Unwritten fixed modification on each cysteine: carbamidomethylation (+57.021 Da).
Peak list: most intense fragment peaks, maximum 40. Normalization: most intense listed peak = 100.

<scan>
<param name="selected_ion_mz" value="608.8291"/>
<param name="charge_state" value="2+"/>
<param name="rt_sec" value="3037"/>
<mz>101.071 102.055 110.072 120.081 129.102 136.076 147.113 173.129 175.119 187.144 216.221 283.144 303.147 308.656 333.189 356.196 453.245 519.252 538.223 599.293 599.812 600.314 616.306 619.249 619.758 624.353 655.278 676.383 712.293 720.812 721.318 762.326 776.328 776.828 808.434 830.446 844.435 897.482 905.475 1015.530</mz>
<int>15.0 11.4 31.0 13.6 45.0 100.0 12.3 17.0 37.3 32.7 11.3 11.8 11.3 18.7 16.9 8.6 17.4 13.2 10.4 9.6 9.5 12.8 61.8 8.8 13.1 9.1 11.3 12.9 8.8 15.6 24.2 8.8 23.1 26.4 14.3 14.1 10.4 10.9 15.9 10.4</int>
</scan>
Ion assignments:
y1 +R	175.119
y7	897.482
b6	844.435
y3-17	356.196
y4-17	519.252
b2-17	303.147
p-18(2+)	599.812
p-17(2+)	600.314
imm(Y)	136.076
Peptide call: YRVVYYPTR - very likely
Mods: none | Formula: C58H85N15O14 | Mass error: +3.0 ppm | Matched intensity: 28% | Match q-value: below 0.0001 | Protein's organism: Mus musculus | Neutral mass: 1215.644 Da

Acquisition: Material from Mus musculus was analysed. Sample details: genotype: wild type; health: healthy. The digestion used trypsin. Acquired on Q Exactive HF-X with HCD.